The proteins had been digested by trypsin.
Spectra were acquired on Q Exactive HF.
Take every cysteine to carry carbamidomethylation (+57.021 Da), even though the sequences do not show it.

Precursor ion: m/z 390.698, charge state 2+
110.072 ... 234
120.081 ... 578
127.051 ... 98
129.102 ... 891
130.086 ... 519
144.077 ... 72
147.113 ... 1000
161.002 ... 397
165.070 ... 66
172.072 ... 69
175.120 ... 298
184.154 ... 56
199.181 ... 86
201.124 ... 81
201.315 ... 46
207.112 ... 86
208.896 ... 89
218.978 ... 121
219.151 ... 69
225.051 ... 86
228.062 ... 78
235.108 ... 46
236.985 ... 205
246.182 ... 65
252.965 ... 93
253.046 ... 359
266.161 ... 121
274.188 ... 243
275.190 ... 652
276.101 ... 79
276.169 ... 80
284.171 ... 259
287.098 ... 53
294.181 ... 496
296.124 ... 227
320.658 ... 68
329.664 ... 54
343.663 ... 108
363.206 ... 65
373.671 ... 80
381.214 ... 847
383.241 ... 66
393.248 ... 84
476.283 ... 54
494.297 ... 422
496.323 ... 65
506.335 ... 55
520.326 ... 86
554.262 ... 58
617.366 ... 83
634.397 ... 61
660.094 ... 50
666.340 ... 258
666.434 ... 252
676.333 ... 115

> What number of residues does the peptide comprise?
Number of residues: 7.

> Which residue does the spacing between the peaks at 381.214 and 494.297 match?
Here the gap is 113.083, a match for leucine or isoleucine (L/I) with its residue mass of 113.084.

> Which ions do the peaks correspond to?
147.113 y1 +K, 294.181 y2 +F, 381.214 y3 +S, 494.297 y4 +L, 666.340 y6 +GD, 172.072 b2 +NG, 287.098 b3 +D, 129.102 y1-H2O, 130.086 y1-NH3, 276.169 y2-H2O, 363.206 y3-H2O, 476.283 y4-H2O, 144.077 a2, 201.124 int(LS), 207.112 int(SF-CO), 235.108 int(SF), 120.081 immonium F

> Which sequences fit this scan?
* NGDLSFK, 99%

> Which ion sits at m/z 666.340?
m/z 666.340 is due to y6, that is, the last 6 residues (GDLSFK), charge 1+.

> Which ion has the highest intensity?
m/z: 147.113 | Ion: y1 | Description: the last residue (K), charge 1+

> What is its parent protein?
Glucosamine-6-phosphate deaminase 1 (GNPDA1, P46926), residues 58 to 64; number of other genes with the same peptide: 1.